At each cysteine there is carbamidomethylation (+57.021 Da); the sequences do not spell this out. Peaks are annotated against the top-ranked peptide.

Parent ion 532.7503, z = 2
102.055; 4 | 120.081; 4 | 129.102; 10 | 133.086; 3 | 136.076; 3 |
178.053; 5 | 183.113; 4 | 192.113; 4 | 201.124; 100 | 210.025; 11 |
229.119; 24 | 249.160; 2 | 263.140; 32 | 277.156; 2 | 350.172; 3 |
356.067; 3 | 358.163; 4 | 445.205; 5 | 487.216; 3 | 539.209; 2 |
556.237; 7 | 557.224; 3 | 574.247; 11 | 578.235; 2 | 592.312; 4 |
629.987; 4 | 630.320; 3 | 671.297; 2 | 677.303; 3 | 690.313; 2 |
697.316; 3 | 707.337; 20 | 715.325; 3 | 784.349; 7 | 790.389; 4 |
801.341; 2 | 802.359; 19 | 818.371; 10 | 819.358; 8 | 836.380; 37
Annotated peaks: 201.124 a2; 836.380 y7; 263.140 y2; 229.119 b2; 707.337 y6; 802.359 b7; 818.371 y7-H2O; 819.358 y7-NH3; 784.349 b7-H2O; 445.205 internal DKNS; 592.312 y5; 102.055 Imm-E; 120.081 Imm-F; 358.163 b3; 350.172 y3; 715.325 b6; 487.216 internal EDKN; 697.316 b6-H2O; 690.313 y6-NH3
Putative peptide: DLEDKNSPF (almost certain, 99%)
PTMs: none
Molecular formula: C46H69N11O18
Theoretical neutral mass: 1063.4822 Da
Bonds covered: 5 of 8
Neutral mass: 1063.486 Da
Residues whose order the peaks leave open: D1-L2, K5-N6, P8-F9

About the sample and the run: Biological source: Homo sapiens. The sample: genotype: wild type. Protease: none. Mass spectrometer used: Orbitrap Exploris 480.